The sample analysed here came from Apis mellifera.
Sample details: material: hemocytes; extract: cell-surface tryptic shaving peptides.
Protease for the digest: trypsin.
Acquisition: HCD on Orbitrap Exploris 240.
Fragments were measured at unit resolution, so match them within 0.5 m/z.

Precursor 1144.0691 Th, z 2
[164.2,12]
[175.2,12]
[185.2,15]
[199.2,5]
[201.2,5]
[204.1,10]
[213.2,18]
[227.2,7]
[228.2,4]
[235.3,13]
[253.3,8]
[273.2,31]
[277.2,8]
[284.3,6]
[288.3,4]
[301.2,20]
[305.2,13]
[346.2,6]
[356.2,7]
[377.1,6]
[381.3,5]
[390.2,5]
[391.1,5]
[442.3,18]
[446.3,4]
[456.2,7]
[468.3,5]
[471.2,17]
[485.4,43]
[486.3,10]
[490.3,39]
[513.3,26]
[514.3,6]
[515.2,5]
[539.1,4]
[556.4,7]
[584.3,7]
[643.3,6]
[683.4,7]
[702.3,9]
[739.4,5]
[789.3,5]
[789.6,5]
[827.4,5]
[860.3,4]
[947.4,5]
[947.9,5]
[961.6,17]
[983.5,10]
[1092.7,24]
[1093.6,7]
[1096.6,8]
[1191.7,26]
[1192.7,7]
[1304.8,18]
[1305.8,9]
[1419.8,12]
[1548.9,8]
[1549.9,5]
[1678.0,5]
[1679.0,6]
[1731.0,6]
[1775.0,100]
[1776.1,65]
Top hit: VIYHPEEDIVMTASPDTTIR
Probability correct: 99%
Formula: C100H159N25O34S | Error: +1.5 ppm | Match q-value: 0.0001 | Measured neutral mass: 2286.124 Da | Order not fixed by the main ion series: V1-I2, Y3-H4, T12-A13, P15-D16
Ion assignments: {"1775.0": "y16+", "1776.1": "y16+ isotope", "485.4": "a4+", "490.3": "y4+", "1191.7": "y11+", "513.3": "b4+", "1092.7": "y10+", "213.2": "b2+", "1304.8": "y12+", "961.6": "y9+", "185.2": "a2+", "175.2": "y1+", "1419.8": "y13+", "983.5": "b8+", "1305.8": "y12+ isotope", "702.3": "y6+", "1548.9": "y14+", "1096.6": "b9+", "1192.7": "y11+ isotope", "1093.6": "y10+ isotope", "514.3": "b4+ isotope", "1679.0": "y15+ isotope", "1678.0": "y15+", "1549.9": "y14+ isotope", "789.6": "y7+", "739.4": "b6+", "288.3": "y2+"}